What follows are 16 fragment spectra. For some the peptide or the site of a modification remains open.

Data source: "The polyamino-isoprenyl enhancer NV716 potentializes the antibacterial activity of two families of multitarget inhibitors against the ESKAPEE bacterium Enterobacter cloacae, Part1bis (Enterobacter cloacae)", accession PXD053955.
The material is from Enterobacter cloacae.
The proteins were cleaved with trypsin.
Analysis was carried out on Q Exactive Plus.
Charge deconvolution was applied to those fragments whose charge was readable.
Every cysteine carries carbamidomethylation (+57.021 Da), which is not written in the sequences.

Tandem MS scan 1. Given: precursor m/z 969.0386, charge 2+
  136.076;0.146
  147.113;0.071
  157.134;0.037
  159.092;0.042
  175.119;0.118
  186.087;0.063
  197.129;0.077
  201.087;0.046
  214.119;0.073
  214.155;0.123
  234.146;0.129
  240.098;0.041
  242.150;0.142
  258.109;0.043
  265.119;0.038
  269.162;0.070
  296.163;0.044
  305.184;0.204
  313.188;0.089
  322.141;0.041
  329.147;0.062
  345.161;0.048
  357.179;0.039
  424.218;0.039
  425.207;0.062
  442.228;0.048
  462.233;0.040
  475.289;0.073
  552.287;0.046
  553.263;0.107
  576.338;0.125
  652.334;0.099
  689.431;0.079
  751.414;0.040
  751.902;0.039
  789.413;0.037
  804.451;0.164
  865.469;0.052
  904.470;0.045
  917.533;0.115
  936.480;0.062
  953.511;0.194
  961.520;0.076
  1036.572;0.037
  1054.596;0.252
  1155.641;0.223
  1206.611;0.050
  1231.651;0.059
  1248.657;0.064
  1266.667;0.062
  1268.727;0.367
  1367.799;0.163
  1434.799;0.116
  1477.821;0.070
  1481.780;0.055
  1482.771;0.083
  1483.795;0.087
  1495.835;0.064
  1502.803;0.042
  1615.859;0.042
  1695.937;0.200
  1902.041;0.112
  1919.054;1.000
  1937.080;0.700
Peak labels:
- 147.113: y1
- 201.087: int AE
- 214.155: a2
- 234.146: y2
- 240.098: int EQ-18
- 242.150: b2
- 258.109: int EQ
- 296.163: b3-17
- 305.184: y3
- 313.188: b3
- 329.147: int AEQ
- 357.179: int EQV
- 424.218: b4-18
- 425.207: b4-17
- 442.228: b4
- 475.289: y5
- 552.287: b5-18
- 553.263: b5-17
- 576.338: y6
- 652.334: b6-17
- 689.431: y7
- 751.414: b14-18^2+
- 751.902: b14-17^2+
- 804.451: y8
- 865.469: b8-18
- 917.533: y9
- 1036.572: y10-18
- 1054.596: y10
- 1155.641: y11
- 1231.651: b11-17
- 1248.657: b11
- 1268.727: y12
- 1367.799: y13
- 1495.835: y14
- 1502.803: b14-17
- 1615.859: b15-17
- 1695.937: y16
- 1937.080: parent
Assignment: QLAEQVLTHLDLTGIASK
Conf.: confident
Modified residues: none | Formula: C85H145N23O28 | Monoisotopic mass: 1936.0629 Da | Bonds covered: 15 of 17 | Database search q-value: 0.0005 | Protein: Arginine--tRNA ligase (argS, A0ABD0BUD5) | Protein's organism: Enterobacter cloacae

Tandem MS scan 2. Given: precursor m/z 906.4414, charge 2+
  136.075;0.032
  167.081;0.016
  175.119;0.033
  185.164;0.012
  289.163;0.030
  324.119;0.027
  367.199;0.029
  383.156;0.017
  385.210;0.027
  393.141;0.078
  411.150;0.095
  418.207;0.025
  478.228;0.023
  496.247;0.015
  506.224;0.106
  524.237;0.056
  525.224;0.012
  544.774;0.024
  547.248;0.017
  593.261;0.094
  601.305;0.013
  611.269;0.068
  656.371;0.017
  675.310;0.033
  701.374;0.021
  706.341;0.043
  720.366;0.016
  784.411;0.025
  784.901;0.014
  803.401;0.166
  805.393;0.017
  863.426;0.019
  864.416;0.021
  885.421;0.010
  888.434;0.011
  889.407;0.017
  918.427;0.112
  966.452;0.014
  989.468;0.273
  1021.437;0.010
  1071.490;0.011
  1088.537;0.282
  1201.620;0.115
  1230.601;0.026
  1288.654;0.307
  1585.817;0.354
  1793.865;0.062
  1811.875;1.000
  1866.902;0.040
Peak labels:
- 175.119: y1
- 289.163: y2
- 324.119: b3
- 383.156: a4
- 385.210: int PSLS
- 393.141: b4-18
- 411.150: b4
- 418.207: y3
- 496.247: a5
- 506.224: b5-18
- 524.237: b5
- 544.774: y9^2+
- 547.248: y4
- 593.261: b6-18
- 601.305: y10^2+
- 611.269: b6
- 675.310: y5
- 701.374: y12^2+
- 706.341: b7-18
- 784.411: y14-18^2+
- 784.901: y14-17^2+
- 803.401: y6
- 918.427: y7
- 989.468: y8
- 1088.537: y9
- 1201.620: y10
- 1288.654: y11
- 1585.817: y14
- 1811.875: parent
Assignment: [-17.0265]-QDPSLSIVADKQEENR
Conf.: confident
Modified residues: cyclisation to pyroglutamate on the N-terminus | Formula: C75H122N22O30 | Monoisotopic mass: 1810.8697 Da | Bonds covered: 14 of 15 | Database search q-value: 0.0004

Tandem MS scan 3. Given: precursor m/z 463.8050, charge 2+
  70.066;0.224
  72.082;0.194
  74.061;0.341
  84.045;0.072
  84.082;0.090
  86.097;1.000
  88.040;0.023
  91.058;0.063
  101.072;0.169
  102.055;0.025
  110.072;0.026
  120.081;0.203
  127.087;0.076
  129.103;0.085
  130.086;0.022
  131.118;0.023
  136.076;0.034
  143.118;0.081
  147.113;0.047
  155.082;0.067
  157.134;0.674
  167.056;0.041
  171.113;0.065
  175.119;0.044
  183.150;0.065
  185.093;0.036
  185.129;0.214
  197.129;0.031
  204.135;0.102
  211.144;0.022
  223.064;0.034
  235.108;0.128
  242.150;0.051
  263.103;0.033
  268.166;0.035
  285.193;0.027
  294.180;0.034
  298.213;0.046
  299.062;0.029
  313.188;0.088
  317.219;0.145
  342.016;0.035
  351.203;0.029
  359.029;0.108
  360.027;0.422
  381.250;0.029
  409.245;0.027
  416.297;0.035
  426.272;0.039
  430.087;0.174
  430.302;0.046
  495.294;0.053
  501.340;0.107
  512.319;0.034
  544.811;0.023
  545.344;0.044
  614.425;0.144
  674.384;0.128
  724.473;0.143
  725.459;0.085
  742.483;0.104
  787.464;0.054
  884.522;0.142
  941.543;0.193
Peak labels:
- 84.045: imm(Q-17)
- 84.082: imm(K-17)
- 86.097: imm(L/I)
- 101.072: imm(Q)
- 129.103: y1-18
- 130.086: y1-17
- 143.118: int LG-28
- 147.113: y1
- 157.134: a2
- 171.113: int LG
- 185.129: b2
- 204.135: y2
- 242.150: int LQ
- 285.193: a3
- 298.213: int LAI
- 313.188: b3
- 317.219: y3
- 409.245: b4-17
- 426.272: b4
- 430.302: y4
- 501.340: y5
- 614.425: y6
- 725.459: y7-17
- 742.483: y7
Assignment: ALQLAILGK
Conf.: confident
Modified residues: none | Formula: C43H79N11O11 | Monoisotopic mass: 925.5961 Da | Bonds covered: 7 of 8 | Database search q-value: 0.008

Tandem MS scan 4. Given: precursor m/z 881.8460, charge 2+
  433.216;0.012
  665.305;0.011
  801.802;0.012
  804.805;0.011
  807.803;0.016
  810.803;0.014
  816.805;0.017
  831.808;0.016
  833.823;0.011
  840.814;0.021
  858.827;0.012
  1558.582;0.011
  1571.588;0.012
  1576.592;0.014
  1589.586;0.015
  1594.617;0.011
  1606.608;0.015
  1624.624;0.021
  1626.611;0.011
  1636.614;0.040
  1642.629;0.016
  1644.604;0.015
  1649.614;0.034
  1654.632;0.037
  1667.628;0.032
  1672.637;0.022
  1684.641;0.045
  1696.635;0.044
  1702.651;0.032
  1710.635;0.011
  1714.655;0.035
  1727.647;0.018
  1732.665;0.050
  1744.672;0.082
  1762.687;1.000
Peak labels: -
Assignment: no confident match

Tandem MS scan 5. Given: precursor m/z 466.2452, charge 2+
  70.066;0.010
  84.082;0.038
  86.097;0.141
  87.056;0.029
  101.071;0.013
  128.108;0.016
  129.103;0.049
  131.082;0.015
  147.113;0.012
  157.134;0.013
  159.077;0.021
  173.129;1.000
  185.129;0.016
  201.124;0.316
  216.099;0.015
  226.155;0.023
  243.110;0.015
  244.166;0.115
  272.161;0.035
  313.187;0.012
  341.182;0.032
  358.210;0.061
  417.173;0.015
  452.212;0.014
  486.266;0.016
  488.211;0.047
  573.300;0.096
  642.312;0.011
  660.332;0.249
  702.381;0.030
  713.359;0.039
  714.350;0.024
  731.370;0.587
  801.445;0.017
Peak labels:
- 70.066: imm(P)
- 84.082: imm(K-17)
- 86.097: imm(L/I)
- 87.056: imm(N)
- 101.071: imm(Q)
- 129.103: y1-18
- 131.082: int AS-28
- 147.113: y1
- 157.134: int LA-28
- 159.077: int AS
- 173.129: a2
- 185.129: int LA
- 201.124: b2
- 216.099: int SQ
- 226.155: y2-18
- 243.110: int QN
- 244.166: y2
- 272.161: b3
- 341.182: b4-18
- 358.210: y3
- 417.173: int SSQN
- 486.266: y4
- 573.300: y5
- 660.332: y6
- 713.359: y7-18
- 714.350: y7-17
- 731.370: y7
Assignment: SLASSQNPK
Conf.: confident
Modified residues: none | Formula: C38H66N12O15 | Monoisotopic mass: 930.4771 Da | Bonds covered: 7 of 8 | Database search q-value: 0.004

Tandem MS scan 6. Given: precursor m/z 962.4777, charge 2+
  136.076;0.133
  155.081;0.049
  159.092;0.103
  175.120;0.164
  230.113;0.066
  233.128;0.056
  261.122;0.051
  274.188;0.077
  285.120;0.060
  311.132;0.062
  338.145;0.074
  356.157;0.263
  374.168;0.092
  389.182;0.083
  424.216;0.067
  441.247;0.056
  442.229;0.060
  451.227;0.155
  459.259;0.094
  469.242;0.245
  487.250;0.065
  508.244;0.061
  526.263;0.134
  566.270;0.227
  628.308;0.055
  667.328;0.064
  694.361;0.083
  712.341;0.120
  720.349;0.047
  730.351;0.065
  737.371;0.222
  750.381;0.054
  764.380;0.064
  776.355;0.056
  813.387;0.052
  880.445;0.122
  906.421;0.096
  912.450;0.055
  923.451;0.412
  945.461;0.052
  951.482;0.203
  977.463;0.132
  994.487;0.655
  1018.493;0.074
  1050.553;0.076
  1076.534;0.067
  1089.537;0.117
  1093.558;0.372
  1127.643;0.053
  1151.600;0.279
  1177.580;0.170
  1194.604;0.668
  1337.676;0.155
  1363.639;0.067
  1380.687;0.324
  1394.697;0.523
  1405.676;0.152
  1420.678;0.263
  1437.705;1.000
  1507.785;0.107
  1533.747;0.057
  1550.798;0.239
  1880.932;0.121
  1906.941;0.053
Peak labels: -
Assignment: unidentified

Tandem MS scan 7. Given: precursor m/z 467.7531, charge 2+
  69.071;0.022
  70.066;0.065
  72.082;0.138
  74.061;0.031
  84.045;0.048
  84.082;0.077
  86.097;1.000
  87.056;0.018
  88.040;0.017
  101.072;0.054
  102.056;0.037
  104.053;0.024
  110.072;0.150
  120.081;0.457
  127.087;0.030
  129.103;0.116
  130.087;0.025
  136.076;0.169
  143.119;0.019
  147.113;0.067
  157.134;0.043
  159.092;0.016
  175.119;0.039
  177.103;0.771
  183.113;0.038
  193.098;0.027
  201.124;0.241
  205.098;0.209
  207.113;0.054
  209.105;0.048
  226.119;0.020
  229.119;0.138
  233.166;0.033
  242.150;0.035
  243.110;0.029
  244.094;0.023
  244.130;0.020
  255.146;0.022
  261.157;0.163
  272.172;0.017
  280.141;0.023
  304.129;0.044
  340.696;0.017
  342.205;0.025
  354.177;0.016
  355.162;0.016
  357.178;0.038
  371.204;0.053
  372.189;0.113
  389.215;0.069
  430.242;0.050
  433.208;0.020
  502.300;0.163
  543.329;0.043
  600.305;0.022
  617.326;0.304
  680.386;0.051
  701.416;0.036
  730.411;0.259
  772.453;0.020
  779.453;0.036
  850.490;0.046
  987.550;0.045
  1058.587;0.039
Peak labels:
- 84.045: imm(Q-17)
- 84.082: imm(K-17)
- 86.097: imm(L/I)
- 87.056: imm(N)
- 88.040: imm(D)
- 101.072: imm(Q)
- 120.081: imm(F)
- 129.103: y1-18
- 130.087: y1-17
- 147.113: y1
- 177.103: a2
- 201.124: int LD-28
- 205.098: b2
- 229.119: int LD
- 242.150: int IQ
- 243.110: int QN
- 244.130: y2-17
- 261.157: y2
- 342.205: int LDI
- 357.178: int DIQ
- 371.204: y3-18
- 372.189: y3-17
- 389.215: y3
- 430.242: y7-18^2+
- 433.208: b4
- 502.300: y4
- 600.305: y5-17
- 617.326: y5
- 730.411: y6
Assignment: GFLDIQNK
Conf.: confident
Modified residues: none | Formula: C42H67N11O13 | Monoisotopic mass: 933.4920 Da | Bonds covered: 6 of 7 | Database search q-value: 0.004 | Protein: UDP-3-O-(3-hydroxymyristoyl)glucosamine N-acyltransferase (HWQ14_04560, A0A7H8UNY7) | Protein's organism: Enterobacter cloacae

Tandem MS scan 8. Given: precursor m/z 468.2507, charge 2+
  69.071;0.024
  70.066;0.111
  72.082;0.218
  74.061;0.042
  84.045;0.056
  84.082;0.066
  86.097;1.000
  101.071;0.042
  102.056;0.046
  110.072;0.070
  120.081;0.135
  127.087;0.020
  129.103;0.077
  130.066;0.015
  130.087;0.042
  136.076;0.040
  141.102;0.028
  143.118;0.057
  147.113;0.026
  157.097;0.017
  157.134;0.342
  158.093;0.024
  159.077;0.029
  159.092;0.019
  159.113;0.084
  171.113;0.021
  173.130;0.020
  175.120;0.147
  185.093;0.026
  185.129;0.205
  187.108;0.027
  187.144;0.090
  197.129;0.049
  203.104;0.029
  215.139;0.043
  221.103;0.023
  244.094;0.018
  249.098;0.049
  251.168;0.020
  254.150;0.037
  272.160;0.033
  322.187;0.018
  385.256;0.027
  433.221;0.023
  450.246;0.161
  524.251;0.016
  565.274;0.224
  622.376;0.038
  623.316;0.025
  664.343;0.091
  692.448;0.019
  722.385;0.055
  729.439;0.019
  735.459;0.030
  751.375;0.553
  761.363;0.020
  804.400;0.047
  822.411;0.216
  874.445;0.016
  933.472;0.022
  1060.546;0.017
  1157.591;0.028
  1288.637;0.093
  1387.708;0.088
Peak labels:
- 72.082: imm(V)
- 84.045: imm(Q-17)
- 86.097: imm(L/I)
- 101.071: imm(Q)
- 120.081: imm(F)
- 157.134: a2
- 158.093: y1-17
- 159.077: int AS
- 159.113: int SV-28
- 175.120: y1
- 185.129: b2
- 187.108: int SV
- 244.094: int DQ
- 254.150: b3-18
- 272.160: b3
- 322.187: y2
- 433.221: y3-17
- 450.246: y3
- 565.274: y4
- 664.343: y5
- 751.375: y6
- 804.400: y7-18
- 822.411: y7
Assignment: LASVDQFR
Conf.: confident
Modified residues: none | Formula: C41H66N12O13 | Monoisotopic mass: 934.4872 Da | Bonds covered: 7 of 7 | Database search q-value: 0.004

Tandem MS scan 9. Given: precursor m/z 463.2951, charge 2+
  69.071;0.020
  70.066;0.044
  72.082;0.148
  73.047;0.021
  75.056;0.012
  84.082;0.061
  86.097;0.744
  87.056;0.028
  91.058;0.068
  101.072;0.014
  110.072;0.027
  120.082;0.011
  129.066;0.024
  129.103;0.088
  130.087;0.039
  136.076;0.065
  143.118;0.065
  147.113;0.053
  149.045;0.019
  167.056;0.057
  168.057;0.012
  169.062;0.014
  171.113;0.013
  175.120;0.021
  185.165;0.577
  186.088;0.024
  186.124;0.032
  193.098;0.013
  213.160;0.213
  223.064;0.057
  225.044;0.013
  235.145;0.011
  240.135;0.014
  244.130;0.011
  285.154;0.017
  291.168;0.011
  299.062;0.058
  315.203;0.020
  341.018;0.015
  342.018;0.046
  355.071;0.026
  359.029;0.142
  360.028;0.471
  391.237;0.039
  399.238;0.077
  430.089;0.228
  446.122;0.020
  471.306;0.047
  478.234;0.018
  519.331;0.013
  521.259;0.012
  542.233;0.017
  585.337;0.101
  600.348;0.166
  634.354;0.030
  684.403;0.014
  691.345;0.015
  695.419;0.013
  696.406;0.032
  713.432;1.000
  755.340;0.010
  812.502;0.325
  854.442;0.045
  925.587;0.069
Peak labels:
- 70.066: imm(P)
- 72.082: imm(V)
- 84.082: imm(K-17)
- 86.097: imm(L/I)
- 129.103: y1-18
- 130.087: y1-17
- 147.113: y1
- 185.165: a2
- 213.160: b2
- 315.203: y3
- 399.238: int IER
- 471.306: y4
- 600.348: y5
- 695.419: y6-18
- 696.406: y6-17
- 713.432: y6
- 812.502: y7
- 925.587: parent
Assignment: IVIERPAK
Conf.: fairly confident
Modified residues: none | Formula: C42H76N12O11 | Monoisotopic mass: 924.5757 Da | Bonds covered: 6 of 7 | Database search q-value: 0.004 | Protein: Small ribosomal subunit protein uS3 (rpsC, A0A094XDK4) | Protein's organism: Enterobacter cloacae

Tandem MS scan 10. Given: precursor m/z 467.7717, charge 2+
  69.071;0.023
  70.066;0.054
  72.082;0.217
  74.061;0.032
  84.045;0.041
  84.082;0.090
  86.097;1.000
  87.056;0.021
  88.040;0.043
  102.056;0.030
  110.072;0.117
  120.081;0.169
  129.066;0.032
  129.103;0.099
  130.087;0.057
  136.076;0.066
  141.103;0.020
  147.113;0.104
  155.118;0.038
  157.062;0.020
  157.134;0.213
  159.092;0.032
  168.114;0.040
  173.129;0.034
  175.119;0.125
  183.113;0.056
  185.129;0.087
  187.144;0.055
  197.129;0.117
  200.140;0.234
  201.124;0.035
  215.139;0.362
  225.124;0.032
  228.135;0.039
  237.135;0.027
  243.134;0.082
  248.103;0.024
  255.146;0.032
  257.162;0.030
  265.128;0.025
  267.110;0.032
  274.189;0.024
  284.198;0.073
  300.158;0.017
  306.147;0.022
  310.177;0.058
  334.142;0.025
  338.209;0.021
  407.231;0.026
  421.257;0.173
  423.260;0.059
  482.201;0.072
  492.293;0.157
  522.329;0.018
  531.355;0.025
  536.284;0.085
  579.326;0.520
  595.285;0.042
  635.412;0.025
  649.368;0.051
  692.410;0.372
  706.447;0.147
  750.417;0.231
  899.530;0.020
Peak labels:
- 72.082: imm(V)
- 84.045: imm(E-18)
- 86.097: imm(L/I)
- 102.056: a1
- 120.081: imm(F)
- 173.129: int LS-28
- 175.119: y1
- 183.113: int LS-18
- 201.124: int LS
- 215.139: a2
- 225.124: b2-18
- 243.134: b2
- 257.162: y2-17
- 274.189: y2
- 306.147: int SAF
- 338.209: b3-18
- 421.257: y3
- 492.293: y4
- 579.326: y5
- 692.410: y6
Assignment: EILSAFVR
Conf.: fairly confident
Modified residues: none | Formula: C43H71N11O12 | Monoisotopic mass: 933.5284 Da | Bonds covered: 6 of 7 | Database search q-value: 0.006 | Protein: DNA gyrase subunit A (gyrA, A0A7H8UF28) | Protein's organism: Enterobacter cloacae

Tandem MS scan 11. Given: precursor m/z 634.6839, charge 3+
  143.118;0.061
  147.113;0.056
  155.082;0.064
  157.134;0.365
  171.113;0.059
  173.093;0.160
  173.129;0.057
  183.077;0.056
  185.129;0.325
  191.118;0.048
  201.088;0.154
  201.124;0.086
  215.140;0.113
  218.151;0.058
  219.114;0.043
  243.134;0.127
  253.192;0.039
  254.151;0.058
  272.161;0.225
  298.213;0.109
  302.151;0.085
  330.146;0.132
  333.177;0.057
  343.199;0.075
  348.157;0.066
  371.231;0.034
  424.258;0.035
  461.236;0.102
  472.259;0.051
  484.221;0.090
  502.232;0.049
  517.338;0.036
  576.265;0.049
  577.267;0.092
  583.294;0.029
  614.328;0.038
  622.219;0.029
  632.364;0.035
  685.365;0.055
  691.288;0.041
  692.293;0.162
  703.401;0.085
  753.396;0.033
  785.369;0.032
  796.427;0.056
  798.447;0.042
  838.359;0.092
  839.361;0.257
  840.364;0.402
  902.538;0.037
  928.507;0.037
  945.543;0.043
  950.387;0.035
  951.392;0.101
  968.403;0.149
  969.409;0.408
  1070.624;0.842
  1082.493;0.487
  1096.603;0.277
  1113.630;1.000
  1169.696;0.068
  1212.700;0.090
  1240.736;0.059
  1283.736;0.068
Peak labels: -
Assignment: no reliable match

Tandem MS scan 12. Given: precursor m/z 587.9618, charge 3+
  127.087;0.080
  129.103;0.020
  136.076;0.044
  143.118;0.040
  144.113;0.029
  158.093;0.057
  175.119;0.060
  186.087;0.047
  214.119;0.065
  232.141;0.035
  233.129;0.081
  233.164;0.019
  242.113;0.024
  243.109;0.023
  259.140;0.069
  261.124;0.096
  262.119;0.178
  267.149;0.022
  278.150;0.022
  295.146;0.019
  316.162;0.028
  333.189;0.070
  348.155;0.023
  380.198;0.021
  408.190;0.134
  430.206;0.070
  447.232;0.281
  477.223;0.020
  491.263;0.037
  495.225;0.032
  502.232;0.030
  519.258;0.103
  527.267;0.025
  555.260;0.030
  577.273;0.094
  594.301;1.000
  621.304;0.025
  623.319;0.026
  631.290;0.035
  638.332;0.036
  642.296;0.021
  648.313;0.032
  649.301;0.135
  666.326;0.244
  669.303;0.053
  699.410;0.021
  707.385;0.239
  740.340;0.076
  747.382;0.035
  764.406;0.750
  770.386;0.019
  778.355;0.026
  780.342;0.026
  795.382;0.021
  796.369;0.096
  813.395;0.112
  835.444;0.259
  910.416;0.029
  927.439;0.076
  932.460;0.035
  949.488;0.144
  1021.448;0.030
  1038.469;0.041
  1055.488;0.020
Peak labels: -
Assignment: unknown

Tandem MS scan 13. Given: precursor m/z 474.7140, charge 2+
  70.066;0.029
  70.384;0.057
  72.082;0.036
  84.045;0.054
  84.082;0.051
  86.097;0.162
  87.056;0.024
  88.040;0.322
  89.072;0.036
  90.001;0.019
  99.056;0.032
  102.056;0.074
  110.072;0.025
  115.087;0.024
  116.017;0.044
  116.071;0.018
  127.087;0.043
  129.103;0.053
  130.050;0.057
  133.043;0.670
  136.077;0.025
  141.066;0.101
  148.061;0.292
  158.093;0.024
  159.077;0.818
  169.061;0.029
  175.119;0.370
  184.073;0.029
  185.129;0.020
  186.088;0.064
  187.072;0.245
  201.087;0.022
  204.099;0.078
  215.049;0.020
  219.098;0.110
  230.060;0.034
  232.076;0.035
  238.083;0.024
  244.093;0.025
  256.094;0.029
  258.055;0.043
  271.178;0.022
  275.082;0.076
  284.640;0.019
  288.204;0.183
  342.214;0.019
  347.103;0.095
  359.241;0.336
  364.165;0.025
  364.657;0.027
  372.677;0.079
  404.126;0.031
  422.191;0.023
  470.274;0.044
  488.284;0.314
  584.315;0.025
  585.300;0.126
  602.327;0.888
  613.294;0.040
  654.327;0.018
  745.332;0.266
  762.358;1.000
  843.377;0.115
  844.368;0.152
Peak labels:
- 84.045: imm(E-18)
- 86.097: imm(L/I)
- 87.056: imm(N)
- 88.040: a1
- 102.056: imm(E)
- 133.043: imm(C(cam))
- 158.093: y1-17
- 159.077: a2
- 169.061: b2-18
- 175.119: y1
- 185.129: int AL
- 187.072: b2
- 201.087: int EA
- 232.076: int AC
- 244.093: int NE
- 271.178: y2-17
- 275.082: int CN
- 288.204: y2
- 342.214: y3-17
- 347.103: b3
- 359.241: y3
- 372.677: y6-18^2+
- 404.126: int CNE
- 470.274: y4-18
- 488.284: y4
- 584.315: y5-18
- 585.300: y5-17
- 602.327: y5
- 745.332: y6-17
- 762.358: y6
Assignment: DACNEALR
Conf.: fairly confident
Modified residues: only the fixed ones | Formula: C36H61N13O15S | Monoisotopic mass: 947.4131 Da | Bonds covered: 6 of 7 | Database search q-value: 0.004

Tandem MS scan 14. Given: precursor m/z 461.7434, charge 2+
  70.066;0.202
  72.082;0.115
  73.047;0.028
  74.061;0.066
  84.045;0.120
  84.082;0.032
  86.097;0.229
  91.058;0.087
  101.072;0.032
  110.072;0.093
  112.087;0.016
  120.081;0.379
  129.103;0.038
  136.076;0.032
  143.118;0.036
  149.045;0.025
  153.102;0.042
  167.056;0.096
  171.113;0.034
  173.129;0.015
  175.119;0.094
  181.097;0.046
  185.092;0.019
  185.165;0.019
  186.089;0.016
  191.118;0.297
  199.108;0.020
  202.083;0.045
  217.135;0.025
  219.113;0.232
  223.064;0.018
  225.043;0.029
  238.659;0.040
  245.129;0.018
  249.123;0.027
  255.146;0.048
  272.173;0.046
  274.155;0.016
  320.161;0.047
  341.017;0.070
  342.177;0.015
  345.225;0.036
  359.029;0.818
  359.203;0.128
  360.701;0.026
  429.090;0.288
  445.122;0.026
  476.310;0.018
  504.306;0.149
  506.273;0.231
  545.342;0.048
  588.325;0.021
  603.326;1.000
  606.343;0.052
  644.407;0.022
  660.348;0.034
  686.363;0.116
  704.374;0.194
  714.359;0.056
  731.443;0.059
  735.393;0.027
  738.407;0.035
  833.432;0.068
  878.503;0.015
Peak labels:
- 70.066: imm(P)
- 74.061: imm(T)
- 112.087: imm(R-17)
- 120.081: imm(F)
- 171.113: int TP-28
- 175.119: y1
- 181.097: int TP-18
- 185.092: int SP
- 191.118: a2
- 199.108: int TP
- 219.113: b2
- 245.129: y4-17^2+
- 249.123: int FT
- 255.146: y2-17
- 272.173: y2
- 320.161: b3
- 342.177: y3-17
- 359.203: y3
- 506.273: y4
- 603.326: y5
- 686.363: y6-18
- 704.374: y6
- 833.432: y7-18
Assignment: AFTPFSPR
Conf.: fairly confident
Modified residues: none | Formula: C44H63N11O11 | Monoisotopic mass: 921.4709 Da | Bonds covered: 6 of 7 | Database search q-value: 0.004

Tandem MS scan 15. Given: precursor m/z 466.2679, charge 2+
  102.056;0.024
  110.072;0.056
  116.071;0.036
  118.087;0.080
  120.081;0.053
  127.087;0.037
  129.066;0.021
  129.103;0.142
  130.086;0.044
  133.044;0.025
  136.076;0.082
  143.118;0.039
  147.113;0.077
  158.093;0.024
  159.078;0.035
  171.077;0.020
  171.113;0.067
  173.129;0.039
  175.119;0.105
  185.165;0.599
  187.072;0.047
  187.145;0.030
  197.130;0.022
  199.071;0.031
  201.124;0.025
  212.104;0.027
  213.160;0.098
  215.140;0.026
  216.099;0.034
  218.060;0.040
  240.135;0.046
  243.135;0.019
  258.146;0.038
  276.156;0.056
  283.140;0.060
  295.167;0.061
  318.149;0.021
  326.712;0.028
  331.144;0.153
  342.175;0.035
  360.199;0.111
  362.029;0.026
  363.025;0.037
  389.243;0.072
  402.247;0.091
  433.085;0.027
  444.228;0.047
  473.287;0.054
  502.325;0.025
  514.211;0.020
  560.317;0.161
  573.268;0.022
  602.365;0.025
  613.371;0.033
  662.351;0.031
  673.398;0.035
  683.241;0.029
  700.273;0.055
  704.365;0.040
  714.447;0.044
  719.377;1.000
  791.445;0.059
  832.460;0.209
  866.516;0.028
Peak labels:
- 102.056: imm(E)
- 129.103: y1-18
- 130.086: y1-17
- 133.044: imm(C(cam))
- 143.118: int IG-28
- 147.113: y1
- 171.113: int IG
- 185.165: a2
- 213.160: b2
- 215.140: int LE-28
- 218.060: int GC
- 243.135: int LE
- 258.146: y2-18
- 276.156: y2
- 331.144: int IGC
- 389.243: y3
- 444.228: int IGCL
- 502.325: y4
- 662.351: y5
- 719.377: y6
- 832.460: y7
Assignment: VIGCLLEK
Conf.: fairly confident
Modified residues: only the fixed ones | Formula: C41H74N10O12S | Monoisotopic mass: 930.5208 Da | Bonds covered: 7 of 7 | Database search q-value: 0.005

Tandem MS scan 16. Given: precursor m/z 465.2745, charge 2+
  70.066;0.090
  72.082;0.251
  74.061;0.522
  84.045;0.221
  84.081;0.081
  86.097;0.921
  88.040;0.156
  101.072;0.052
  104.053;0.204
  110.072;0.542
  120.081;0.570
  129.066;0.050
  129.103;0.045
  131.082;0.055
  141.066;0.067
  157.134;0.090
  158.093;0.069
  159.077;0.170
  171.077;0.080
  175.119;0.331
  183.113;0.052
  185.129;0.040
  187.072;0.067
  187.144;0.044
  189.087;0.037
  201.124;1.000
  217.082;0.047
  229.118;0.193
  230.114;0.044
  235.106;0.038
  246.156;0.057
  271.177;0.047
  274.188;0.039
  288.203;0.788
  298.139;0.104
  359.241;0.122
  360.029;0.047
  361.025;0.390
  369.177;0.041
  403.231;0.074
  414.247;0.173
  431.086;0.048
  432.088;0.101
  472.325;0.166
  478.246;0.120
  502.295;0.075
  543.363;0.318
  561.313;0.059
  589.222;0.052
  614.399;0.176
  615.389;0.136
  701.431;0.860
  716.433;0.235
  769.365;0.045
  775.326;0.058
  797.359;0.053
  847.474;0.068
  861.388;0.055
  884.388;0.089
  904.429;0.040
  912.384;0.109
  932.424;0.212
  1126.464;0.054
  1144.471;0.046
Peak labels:
- 86.097: imm(L/I)
- 88.040: a1
- 131.082: int SA-28
- 141.066: int SA-18
- 157.134: int AL-28
- 158.093: y1-17
- 159.077: int SA
- 175.119: y1
- 185.129: int AL
- 201.124: a2
- 229.118: b2
- 230.114: int SAA
- 246.156: y2
- 298.139: b3-18
- 359.241: y3
- 369.177: b4-18
- 472.325: y4
- 543.363: y5
- 614.399: y6
- 701.431: y7
Assignment: DLSAALLAR
Conf.: confident
Modified residues: none | Formula: C40H72N12O13 | Monoisotopic mass: 928.5342 Da | Bonds covered: 7 of 8 | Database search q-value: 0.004